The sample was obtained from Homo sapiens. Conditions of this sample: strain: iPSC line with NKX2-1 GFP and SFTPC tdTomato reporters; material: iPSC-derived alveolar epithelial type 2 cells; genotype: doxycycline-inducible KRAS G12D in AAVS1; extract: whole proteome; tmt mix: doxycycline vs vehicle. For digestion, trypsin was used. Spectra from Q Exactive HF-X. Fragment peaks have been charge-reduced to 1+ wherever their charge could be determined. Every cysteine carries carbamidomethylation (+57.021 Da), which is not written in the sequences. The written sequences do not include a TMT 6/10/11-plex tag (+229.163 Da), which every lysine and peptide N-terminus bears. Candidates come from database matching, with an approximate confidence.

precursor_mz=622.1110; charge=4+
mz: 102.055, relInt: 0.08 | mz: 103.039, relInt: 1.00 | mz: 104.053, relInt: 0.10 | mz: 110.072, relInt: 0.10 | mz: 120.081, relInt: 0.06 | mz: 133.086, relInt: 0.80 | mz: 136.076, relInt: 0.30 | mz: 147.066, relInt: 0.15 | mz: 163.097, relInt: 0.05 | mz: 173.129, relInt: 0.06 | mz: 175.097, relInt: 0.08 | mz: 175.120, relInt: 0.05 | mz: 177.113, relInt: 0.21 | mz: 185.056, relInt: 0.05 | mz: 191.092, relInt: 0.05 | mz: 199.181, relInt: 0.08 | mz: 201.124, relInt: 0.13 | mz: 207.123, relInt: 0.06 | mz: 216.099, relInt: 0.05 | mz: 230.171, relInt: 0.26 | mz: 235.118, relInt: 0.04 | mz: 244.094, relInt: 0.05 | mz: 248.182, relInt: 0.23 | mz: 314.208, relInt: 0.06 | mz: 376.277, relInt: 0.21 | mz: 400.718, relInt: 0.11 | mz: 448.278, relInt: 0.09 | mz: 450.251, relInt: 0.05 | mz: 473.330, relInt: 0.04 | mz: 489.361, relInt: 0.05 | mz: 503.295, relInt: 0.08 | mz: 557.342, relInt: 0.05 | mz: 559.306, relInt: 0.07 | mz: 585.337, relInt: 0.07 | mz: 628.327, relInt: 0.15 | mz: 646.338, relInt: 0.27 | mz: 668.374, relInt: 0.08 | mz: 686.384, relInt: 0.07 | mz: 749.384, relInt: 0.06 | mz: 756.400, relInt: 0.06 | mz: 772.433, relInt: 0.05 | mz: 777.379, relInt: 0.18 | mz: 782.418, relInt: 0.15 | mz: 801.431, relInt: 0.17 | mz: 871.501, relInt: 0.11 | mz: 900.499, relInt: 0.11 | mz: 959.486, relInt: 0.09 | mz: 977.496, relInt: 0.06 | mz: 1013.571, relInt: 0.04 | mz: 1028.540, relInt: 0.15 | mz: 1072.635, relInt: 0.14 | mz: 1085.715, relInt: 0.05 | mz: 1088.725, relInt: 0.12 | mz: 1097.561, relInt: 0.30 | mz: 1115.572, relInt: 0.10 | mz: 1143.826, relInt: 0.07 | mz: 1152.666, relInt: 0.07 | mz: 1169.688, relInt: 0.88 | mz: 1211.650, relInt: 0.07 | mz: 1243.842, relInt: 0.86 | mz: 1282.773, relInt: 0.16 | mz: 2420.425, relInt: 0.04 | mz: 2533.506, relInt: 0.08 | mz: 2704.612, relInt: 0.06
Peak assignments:
175.120 y1
503.295 y4
1072.635 y7
1169.688 y8
1282.773 y9
559.306 b4
646.338 b5
777.379 b6
977.496 b8
1152.666 y8-17
628.327 b5-18
959.486 b8-18
749.384 a6
314.208 internal-ISL
104.053 imm M
230.171 tag ion
Putative peptide: GNGTSMISLIIPPKDQISR, secure, 99%
Mods: only the fixed ones; Cleavages seen: 9 of 18; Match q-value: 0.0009; Source protein: Eukaryotic peptide chain release factor subunit 1 (ETF1, P62495); Location: 29-47; Protein's organism: Homo sapiens; Measured neutral mass: 2484.415 Da; Order not shown by the fragments: G1-T4, I7-S8, P13-D15, Q16-S18